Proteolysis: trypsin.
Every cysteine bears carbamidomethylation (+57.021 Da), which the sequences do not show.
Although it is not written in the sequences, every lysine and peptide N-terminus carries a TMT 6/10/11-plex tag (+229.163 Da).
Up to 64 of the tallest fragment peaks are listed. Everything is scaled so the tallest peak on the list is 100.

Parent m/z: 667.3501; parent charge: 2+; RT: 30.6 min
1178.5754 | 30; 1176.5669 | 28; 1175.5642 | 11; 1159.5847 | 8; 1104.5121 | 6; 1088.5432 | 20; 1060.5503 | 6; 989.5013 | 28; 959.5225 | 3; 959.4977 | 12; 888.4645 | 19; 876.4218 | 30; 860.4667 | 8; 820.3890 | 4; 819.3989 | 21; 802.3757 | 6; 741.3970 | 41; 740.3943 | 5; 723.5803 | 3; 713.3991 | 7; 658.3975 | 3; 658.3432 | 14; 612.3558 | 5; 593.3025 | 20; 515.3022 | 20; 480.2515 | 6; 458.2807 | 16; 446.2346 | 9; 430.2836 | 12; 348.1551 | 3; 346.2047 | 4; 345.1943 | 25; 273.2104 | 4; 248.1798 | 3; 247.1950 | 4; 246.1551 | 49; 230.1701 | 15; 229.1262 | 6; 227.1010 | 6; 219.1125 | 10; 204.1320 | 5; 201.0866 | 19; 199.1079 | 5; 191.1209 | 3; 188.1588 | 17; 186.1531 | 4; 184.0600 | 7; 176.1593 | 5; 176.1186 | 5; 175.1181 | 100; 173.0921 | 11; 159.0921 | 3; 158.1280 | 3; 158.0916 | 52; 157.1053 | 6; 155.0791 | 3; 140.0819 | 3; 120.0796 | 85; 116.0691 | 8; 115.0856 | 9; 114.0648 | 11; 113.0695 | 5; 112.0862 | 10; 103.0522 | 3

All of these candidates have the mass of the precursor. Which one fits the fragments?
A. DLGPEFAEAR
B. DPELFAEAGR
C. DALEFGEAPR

Chosen: A (DLGPEFAEAR). b and y ion matches: 16 for A, 4 for B and 4 for C.

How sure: 99%
Ion assignments: {"175.1181": "y1", "120.0796": "imm. F", "158.0916": "y1-NH3", "246.1551": "y2", "741.3970": "b5", "876.4218": "y8", "989.5013": "y9", "345.1943": "b1", "819.3989": "y7", "1088.5432": "b8", "593.3025": "y5", "515.3022": "b3", "201.0866": "internal-AE", "888.4645": "b6", "458.2807": "b2", "230.1701": "intact tag", "658.3432": "p-H2O²⁺", "959.4977": "b7", "430.2836": "a2", "173.0921": "internal-AE-CO", "112.0862": "imm. R-NH3", "219.1125": "internal-FA", "446.2346": "y4", "860.4667": "a6", "1159.5847": "b9", "713.3991": "a5", "227.1010": "internal-PE", "802.3757": "y7-NH3", "229.1262": "y2-NH3", "1060.5503": "a8", "612.3558": "b4", "199.1079": "internal-PE-CO", "348.1551": "internal-EFA"}